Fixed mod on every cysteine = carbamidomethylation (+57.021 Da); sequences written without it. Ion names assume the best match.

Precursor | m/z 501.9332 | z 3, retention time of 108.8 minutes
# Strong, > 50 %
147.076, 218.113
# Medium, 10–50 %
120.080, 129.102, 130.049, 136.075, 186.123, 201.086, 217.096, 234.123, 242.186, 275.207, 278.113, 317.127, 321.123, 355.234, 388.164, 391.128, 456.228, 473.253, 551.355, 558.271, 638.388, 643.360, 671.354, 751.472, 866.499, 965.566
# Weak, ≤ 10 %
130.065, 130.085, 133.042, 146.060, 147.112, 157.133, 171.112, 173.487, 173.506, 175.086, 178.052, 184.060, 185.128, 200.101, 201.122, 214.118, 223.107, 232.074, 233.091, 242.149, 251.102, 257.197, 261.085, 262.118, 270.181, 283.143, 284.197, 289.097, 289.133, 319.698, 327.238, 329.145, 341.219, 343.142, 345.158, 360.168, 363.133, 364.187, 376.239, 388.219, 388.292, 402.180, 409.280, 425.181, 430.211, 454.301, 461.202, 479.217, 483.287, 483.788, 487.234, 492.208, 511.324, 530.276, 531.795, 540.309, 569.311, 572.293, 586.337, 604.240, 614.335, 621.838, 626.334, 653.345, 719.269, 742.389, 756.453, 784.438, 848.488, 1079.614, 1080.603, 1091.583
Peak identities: 147.11 = y1, 275.21 = y2, 388.29 = y3, 551.36 = y4, 638.39 = y5, 319.70 = y5++, 751.47 = y6, 376.24 = y6++, 866.50 = y7, 965.57 = y8, 483.29 = y8++, 1079.61 = y9, 540.31 = y9++, 621.84 = y10++, 262.12 = b2, 425.18 = b3, 129.10 = y1-H2O, 130.09 = y1-NH3, 257.20 = y2-H2O, 848.49 = y7-H2O, 531.80 = y9-NH3++, 234.12 = a2, 329.15 = int(NVD), 364.19 = int(ISY), 479.22 = int(DISY), 492.21 = int(YNVD), 120.08 = F immonium, 136.08 = Y immonium
Assignment: NFYNVDISYLKK (very strong)
Modifications: none | Molecular formula: C71H106N16O20 | Calculated mass: 1502.7769 Da | Precursor error: +0.6 ppm | Cleavages seen: 10 of 11 | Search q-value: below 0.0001 | From protein: Cathepsin B (Ctsb, P10605) | Protein's organism: Mus musculus

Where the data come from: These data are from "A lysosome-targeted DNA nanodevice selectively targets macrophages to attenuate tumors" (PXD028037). Organism of origin: Mus musculus. The digestion used trypsin. Which instrument and fragmentation? Orbitrap Fusion Lumos and HCD.